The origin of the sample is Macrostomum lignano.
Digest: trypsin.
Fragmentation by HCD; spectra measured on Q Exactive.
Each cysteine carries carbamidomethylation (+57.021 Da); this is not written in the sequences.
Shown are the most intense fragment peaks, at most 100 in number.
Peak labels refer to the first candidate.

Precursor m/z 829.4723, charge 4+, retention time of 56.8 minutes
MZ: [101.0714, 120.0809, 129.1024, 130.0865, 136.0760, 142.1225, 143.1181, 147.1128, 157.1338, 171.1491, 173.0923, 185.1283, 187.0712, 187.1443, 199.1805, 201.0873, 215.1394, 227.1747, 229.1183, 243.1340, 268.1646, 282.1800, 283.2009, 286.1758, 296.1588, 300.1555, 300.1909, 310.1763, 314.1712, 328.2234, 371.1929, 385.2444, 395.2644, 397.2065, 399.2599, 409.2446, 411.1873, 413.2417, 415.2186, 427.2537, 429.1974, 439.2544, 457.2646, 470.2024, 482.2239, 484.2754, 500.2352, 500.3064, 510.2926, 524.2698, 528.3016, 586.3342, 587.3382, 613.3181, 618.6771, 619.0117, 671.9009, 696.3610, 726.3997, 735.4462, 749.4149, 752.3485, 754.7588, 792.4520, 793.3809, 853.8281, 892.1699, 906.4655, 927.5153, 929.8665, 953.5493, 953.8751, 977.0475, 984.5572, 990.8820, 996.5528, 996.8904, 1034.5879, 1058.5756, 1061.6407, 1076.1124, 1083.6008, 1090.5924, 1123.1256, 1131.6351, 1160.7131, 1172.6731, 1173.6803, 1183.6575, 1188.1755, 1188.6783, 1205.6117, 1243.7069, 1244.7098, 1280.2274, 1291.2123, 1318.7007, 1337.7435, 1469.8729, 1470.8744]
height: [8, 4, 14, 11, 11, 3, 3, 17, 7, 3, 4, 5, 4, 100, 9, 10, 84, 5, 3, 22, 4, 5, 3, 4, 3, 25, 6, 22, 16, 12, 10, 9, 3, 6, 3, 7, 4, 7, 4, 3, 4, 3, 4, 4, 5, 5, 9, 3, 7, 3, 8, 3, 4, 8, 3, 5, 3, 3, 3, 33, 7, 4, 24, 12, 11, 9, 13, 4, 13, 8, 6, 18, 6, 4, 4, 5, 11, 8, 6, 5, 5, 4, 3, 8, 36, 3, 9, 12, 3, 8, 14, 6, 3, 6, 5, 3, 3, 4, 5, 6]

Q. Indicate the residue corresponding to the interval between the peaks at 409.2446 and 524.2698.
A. That is a gap of 115.0252, so it matches aspartate (D) (residue mass 115.0269).

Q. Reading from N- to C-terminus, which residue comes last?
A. K (lysine).

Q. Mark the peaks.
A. 147.1128 (y1 +K), 310.1763 (y2 +Y), 409.2446 (y3 +V), 524.2698 (y4 +D), 1131.6351 (y9), 1469.8729 (y12 +KPL), 735.4462 (y12 2+), 1034.5879 (y17 2+), 754.7588 (y19 3+ +PP), 1188.1755 (y20 2+ +I), 792.4520 (y20 3+), 1244.7098 (y21 2+ +I), 1280.2274 (y22 2+ +A), 853.8281 (y22 3+), 1337.7435 (y23 2+ +D), 892.1699 (y23 3+), 929.8665 (y24 3+ +L), 953.5493 (y25 3+ +A), 996.5528 (y26 3+ +E), 215.1394 (b2 +TL), 328.2234 (b3 +I), 457.2646 (b4 +E), 528.3016 (b5 +A), 129.1024 (y1-H2O), 130.0865 (y1-NH3), 1123.1256 (y19-NH3 2+), 439.2544 (b4-H2O), 510.2926 (b5-H2O), 1083.6008 (b20-H2O 2+), 187.1443 (a2), 500.3064 (a5), 157.1338 (internal AL-CO), 173.0923 (internal EA-CO), 185.1283 (internal AL), 187.0712 (internal DA), 199.1805 (internal LI-CO), 201.0873 (internal EA), 227.1747 (internal LI), 229.1183 (internal LD), 243.1340 (internal IE), 296.1588 (internal IEA-H2O), 300.1555 (internal ALD), 314.1712 (internal IEA), 371.1929 (internal ALDA), 395.2644 (internal AIIP), 413.2417 (internal LDAI), 427.2537 (internal LIEA), 429.1974 (internal EALD), 101.0714 (Imm-Q), 136.0760 (Imm-Y), 953.8751 (y25 3+ isotope), 996.8904 (y26 3+ isotope), 1188.6783 (y20 2+ isotope), 1470.8744 (y12 isotope)

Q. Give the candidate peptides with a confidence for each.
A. TLIEALDAIIPPERPTDKPLRLPLQDVYK
Confidence: high, 98%
Lower-ranked matches: none

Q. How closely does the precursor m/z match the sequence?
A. Expected m/z 829.4735; deviation -1.5 ppm.

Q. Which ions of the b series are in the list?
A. b2, b3, b4 and b5.

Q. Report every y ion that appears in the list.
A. y1, y2, y3, y4, y9, y12, y17, y19, y20, y21, y22, y23, y24, y25 and y26.

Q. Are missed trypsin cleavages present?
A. 1, on the C-terminal side of R21.